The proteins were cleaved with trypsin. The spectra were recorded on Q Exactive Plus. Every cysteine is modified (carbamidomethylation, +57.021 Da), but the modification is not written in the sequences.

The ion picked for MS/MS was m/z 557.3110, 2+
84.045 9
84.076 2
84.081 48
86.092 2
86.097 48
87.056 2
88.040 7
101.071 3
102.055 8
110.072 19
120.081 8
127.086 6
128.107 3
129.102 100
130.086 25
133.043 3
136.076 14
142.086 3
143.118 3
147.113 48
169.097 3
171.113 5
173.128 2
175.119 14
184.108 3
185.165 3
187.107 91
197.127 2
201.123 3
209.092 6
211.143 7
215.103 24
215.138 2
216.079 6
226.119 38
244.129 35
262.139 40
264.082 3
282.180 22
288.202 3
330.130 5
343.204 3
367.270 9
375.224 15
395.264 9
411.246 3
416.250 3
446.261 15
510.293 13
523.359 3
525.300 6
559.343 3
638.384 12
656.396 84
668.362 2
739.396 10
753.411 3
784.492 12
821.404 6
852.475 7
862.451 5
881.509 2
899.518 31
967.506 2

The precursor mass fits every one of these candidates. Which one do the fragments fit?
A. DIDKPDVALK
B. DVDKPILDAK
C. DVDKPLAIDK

C - DVDKPLAIDK. For the b and y ions, the match counts are 2 for A, 10 for B and 14 for C.

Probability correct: 99%
Ions assigned: immonium K-NH3 84.08, immonium L/I 86.10, a1 88.04, y1-H2O 129.10, y1-NH3 130.09, y1 147.11, a2 187.11, internal PL 211.14, b2 215.10, y2-H2O 244.13, y2 262.14, internal PLA 282.18, b3 330.13, y3 375.22, internal PLAI 395.26, y4 446.26, internal PLAID 510.29, y5 559.34, y6-H2O 638.38, y6 656.40, b6 668.36, b7 739.40, y7 784.49, b8 852.48, y8-H2O 881.51, y8 899.52, b9 967.51